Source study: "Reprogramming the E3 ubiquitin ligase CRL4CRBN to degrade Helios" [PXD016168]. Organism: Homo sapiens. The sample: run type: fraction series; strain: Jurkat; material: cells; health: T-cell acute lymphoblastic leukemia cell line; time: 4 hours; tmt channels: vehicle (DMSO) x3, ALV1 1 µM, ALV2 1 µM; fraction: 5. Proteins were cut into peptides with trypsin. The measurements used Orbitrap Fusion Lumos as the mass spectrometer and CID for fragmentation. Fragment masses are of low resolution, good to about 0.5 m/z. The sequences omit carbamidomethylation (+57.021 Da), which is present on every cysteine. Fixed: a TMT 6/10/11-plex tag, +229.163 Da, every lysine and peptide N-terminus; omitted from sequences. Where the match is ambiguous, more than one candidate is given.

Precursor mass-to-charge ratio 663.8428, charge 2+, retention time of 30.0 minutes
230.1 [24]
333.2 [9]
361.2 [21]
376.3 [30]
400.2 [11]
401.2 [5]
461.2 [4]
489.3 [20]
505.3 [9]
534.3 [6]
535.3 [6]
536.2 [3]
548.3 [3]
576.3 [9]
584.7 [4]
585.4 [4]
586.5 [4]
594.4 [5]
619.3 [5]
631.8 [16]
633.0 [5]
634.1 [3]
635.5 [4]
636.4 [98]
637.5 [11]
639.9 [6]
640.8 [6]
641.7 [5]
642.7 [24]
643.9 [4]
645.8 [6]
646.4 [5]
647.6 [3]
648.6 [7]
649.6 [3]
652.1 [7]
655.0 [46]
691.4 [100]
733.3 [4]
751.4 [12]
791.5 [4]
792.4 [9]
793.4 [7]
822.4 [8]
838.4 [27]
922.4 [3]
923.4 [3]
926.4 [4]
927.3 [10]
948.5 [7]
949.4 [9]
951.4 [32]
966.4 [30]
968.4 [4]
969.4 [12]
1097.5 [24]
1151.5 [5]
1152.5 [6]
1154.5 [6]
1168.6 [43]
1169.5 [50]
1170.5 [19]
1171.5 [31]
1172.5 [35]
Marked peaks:
mz,ion
376.3,y1 +K
505.3,y2 +E
636.4,y3 +M
751.4,y4 +D
838.4,y5 +S
966.4,y6 +Q
361.2,b1 +M
489.3,b2 +Q
576.3,b3 +S
691.4,b4 +D
822.4,b5 +M
951.4,b6 +E
619.3,y3-17
733.3,y4-18
948.5,y6-18
949.4,y6-17
333.2,a1
461.2,a2
548.3,a3
655.0,precursor-18(2+)
637.5,y3+i
Peptide: MQSDMEK (99%)
Elemental formula: C49[13C]8H97N11[15N]2O18S2
Theoretical neutral mass: 1325.6725 Da
Precursor mass error: -1.1 ppm
Explained intensity: 52%
Bonds covered: 6 of 6
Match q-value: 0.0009
Source protein: Zinc finger protein RFP (TRIM27, P14373)
Protein positions: 298-304
Order not shown by the fragments: none